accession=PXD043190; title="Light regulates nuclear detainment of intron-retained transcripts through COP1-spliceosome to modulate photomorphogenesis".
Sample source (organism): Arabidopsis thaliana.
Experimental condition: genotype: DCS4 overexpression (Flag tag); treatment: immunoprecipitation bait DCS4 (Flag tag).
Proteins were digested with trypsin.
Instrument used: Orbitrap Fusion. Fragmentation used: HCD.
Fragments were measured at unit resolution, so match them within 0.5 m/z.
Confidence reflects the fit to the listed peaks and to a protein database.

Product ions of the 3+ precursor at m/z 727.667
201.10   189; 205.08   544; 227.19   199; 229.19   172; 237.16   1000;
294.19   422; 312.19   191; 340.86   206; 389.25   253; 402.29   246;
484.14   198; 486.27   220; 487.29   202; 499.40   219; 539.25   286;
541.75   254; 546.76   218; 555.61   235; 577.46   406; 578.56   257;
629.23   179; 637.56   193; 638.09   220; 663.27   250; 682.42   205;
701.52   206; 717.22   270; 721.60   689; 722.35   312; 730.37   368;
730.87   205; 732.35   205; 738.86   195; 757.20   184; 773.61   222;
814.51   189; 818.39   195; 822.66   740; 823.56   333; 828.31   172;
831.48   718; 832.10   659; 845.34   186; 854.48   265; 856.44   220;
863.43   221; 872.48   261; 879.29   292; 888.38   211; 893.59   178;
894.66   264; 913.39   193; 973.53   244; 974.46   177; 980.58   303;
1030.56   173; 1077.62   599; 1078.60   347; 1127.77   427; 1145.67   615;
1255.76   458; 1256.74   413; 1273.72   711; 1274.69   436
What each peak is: y2 at 237.16; y3 at 294.19; y4-H2O at 389.25; b12 2+ at 637.56; b6 at 701.52; y7 at 722.35; b13 2+ at 730.37; b15 2+ at 831.48; b8-H2O at 854.48; b8 at 872.48; b16 2+ at 888.38; b9 at 973.53; b9 isotope at 974.46; b10 at 1030.56; b11 at 1145.67; b12 at 1273.72; b12 isotope at 1274.69
Putative peptide: EGYTIHGNTGDQWSDLLGFA (0.99)
PTMs: none
Calculated mass: 2179.9811 Da
Cleavages seen: 11 of 19
Measured neutral mass: 2179.979 Da